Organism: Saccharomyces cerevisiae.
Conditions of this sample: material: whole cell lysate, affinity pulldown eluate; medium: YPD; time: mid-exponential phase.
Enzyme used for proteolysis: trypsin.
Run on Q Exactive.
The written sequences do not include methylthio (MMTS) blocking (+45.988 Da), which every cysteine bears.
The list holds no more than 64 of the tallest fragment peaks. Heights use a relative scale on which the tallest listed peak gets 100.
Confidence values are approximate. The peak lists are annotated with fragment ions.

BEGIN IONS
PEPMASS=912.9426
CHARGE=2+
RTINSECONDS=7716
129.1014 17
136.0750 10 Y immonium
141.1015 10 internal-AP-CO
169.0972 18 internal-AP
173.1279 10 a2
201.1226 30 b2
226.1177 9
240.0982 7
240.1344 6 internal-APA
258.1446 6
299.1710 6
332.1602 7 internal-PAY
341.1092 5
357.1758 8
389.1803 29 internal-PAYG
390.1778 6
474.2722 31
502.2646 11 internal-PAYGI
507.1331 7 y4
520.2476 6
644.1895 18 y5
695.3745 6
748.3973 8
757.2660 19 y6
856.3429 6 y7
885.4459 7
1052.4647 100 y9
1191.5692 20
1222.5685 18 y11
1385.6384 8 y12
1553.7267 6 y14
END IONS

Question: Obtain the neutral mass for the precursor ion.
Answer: Take the m/z, subtract 1.00728, multiply what remains by 2, and you get 1823.871 Da.

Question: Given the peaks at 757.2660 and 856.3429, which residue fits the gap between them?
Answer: Observed difference: 99.0769. Matching residue: valine (V). Residue mass: 99.0684.

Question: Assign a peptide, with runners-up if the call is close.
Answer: SIAPAYGIPVVLHSDHC (99%)